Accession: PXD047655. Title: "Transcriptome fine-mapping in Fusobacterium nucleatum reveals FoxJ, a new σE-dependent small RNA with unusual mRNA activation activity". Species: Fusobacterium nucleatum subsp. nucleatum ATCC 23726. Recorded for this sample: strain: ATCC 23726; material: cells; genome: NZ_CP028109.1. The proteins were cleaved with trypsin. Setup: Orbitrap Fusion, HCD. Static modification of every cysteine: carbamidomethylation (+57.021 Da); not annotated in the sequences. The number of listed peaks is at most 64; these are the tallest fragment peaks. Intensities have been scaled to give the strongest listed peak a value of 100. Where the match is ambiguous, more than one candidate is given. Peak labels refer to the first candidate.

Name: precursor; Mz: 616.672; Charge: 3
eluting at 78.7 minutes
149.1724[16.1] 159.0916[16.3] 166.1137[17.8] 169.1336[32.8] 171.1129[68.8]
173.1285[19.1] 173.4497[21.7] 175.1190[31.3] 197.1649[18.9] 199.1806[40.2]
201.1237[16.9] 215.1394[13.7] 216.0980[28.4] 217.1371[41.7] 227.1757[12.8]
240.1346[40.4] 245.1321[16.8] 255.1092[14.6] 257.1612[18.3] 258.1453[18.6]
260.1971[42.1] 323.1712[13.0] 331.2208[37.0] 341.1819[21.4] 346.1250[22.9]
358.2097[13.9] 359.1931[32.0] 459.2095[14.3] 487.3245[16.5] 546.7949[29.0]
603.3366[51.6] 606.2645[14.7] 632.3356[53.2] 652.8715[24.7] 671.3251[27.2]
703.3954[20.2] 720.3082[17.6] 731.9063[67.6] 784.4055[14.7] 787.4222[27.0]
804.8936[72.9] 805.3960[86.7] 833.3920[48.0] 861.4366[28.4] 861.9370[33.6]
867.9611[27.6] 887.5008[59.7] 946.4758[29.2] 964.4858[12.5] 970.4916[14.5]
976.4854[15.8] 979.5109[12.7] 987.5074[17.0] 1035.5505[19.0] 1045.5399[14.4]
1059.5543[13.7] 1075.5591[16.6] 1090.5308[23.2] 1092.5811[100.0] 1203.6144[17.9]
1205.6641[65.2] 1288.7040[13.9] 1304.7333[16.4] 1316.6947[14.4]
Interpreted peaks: 171.1129 is b2; 240.1346 is b3-H2O; 258.1453 is b3; 260.1971 is y2; 487.3245 is y4; 546.7949 is y10++; 603.3366 is y11++; 652.8715 is y12++; 703.3954 is y13++; 731.9063 is y14++; 787.4222 is y15-NH3++; 867.9611 is y17++; 1035.5505 is y9; 1075.5591 is y10-NH3; 1092.5811 is y10; 1205.6641 is y11; 1304.7333 is y12
Possible sequences:
#1 LGSQGTVLGGGRYDNLLK [99%]
Formula: C80H134N24O26
Calculated mass: 1846.9901 Da
Matched intensity: 35%
Taxon: Fusobacterium nucleatum